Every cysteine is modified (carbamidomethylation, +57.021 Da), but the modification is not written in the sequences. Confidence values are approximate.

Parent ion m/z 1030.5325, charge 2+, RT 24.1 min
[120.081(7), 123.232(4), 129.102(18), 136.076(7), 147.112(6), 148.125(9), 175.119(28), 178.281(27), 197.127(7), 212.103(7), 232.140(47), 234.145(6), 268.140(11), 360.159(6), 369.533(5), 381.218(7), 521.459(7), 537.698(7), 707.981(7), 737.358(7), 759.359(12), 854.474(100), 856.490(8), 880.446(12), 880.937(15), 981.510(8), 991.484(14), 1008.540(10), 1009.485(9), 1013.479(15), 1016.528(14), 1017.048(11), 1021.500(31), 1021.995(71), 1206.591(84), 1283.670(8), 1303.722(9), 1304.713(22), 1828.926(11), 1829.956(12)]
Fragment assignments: 854.474 y8, 1206.591 b12, 232.140 y2, 175.119 y1, 1828.926 b18, 268.140 b3-NH3, 120.081 F immonium, 197.127 internal PV
Top hit: GRAIFASGSPFDPVTLPDGR
Chance of being right: 60%
Competing matches: anything else, 40%
Measured neutral mass: 2059.050 Da

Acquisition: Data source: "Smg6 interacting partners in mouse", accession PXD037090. The analysed material came from Mus musculus. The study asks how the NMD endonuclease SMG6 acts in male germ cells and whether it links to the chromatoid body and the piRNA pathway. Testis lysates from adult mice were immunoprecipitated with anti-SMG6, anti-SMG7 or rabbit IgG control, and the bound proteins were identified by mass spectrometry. Sample conditions: material: chromatoid body from testis; genotype: control (Smg6 floxed, Ngn3-Cre negative); extract: DDX4 immunoprecipitation (chromatoid body isolation). Protease for the digest: trypsin. These are HCD spectra acquired on LTQ Orbitrap Elite.